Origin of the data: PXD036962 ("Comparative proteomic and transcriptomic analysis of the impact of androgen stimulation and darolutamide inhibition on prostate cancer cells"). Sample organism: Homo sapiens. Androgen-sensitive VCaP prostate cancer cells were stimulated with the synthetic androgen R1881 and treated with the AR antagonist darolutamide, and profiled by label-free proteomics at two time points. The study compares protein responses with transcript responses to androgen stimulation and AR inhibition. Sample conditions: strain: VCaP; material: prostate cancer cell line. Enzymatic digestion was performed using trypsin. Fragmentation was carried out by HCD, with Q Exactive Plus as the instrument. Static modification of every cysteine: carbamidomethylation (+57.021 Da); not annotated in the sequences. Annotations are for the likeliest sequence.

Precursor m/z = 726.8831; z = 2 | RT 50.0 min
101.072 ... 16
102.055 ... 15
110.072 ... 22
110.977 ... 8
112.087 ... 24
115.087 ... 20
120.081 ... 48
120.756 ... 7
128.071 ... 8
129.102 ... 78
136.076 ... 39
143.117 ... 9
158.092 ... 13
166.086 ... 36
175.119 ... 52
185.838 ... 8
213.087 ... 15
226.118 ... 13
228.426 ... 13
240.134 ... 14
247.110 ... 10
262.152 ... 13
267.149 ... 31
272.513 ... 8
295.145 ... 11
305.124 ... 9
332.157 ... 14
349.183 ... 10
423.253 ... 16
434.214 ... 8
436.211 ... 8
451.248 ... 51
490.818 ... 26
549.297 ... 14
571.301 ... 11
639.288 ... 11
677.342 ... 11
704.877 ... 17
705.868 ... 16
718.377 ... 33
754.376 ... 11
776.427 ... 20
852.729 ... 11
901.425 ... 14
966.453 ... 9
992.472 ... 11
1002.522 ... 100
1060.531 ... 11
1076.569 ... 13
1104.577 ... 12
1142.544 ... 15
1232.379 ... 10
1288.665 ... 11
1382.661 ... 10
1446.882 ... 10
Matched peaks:
y1: 175.119
y2: 262.152
y3: 349.183
y5: 549.297
y7: 776.427
y9: 1002.522
b2: 295.145
b3: 451.248
b5: 677.342
b9: 1104.577
y1-NH3: 158.092
y3-NH3: 332.157
y10-NH3^2: 571.301
y11-NH3: 1288.665
b3-NH3: 434.214
a2: 267.149
a3: 423.253
prec-NH3^2: 718.377
imm E: 102.055
imm R-NH3: 112.087
imm F: 120.081
Candidate: FFRPENITVSSR (prob. 99%)
Mods: none
Molecular formula: C65H101N19O19
Precursor mass error: -0.3 ppm
Share of listed intensity explained: 49%
Backbone bonds with an ion: 7 of 11
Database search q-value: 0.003
From protein: Trafficking protein particle complex subunit 8 (TRAPPC8, Q9Y2L5)
Species: Homo sapiens
Order not fixed by the main ion series: P4-E5, N6-I7, T8-V9